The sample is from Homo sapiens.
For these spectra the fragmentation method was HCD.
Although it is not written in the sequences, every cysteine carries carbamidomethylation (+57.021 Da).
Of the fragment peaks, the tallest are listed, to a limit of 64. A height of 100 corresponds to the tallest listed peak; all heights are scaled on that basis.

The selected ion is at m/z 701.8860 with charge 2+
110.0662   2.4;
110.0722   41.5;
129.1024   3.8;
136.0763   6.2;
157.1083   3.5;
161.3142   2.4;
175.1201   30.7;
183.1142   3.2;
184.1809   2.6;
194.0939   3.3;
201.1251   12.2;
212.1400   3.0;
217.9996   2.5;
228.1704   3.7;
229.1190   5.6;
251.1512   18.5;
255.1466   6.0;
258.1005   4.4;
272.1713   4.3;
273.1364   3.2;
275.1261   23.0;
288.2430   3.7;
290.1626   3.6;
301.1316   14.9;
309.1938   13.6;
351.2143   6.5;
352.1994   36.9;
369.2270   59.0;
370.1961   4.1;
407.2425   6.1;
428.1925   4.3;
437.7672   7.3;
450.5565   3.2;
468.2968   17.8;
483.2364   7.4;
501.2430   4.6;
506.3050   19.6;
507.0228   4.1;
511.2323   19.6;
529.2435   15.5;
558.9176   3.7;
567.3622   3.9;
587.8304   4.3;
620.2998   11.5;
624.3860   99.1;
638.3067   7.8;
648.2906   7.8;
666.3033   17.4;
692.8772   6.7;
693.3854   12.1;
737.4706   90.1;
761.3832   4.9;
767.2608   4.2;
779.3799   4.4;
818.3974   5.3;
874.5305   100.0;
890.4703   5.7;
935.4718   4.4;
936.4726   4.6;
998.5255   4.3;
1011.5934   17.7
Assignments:
| m/z | ion |
|---|---|
| 175.1201 | y1 |
| 272.1713 | y2 |
| 369.2270 | y3 |
| 468.2968 | y4 |
| 567.3622 | y5 |
| 624.3860 | y6 |
| 737.4706 | y7 |
| 874.5305 | y8 |
| 437.7672 | y8++ |
| 1011.5934 | y9 |
| 506.3050 | y9++ |
| 587.8304 | y10++ |
| 229.1190 | b2 |
| 529.2435 | b4 |
| 666.3033 | b5 |
| 779.3799 | b6 |
| 935.4718 | b8 |
| 157.1083 | y1-H2O |
| 255.1466 | y2-NH3 |
| 351.2143 | y3-H2O |
| 352.1994 | y3-NH3 |
| 511.2323 | b4-H2O |
| 648.2906 | b5-H2O |
| 761.3832 | b6-H2O |
| 818.3974 | b7-H2O |
| 201.1251 | a2 |
| 638.3067 | a5 |
| 692.8772 | precursor-H2O++ |
| 251.1512 | internal HL |
| 273.1364 | internal YH-CO |
| 275.1261 | internal HH |
| 301.1316 | internal YH |
| 407.2425 | internal HLGV |
| 110.0722 | imm(H) |
| 136.0763 | imm(Y) |
| 936.4726 | b8 isotope |
Proposed sequence: EVYHHLGVVPPR (99%)
Modified residues: none
Chemical formula: C65H99N19O16
Calculated mass: 1401.7517 Da
Explained intensity: 86%
Bond coverage: 10 of 11
Protein's organism: Homo sapiens
Observed mass: 1401.757 Da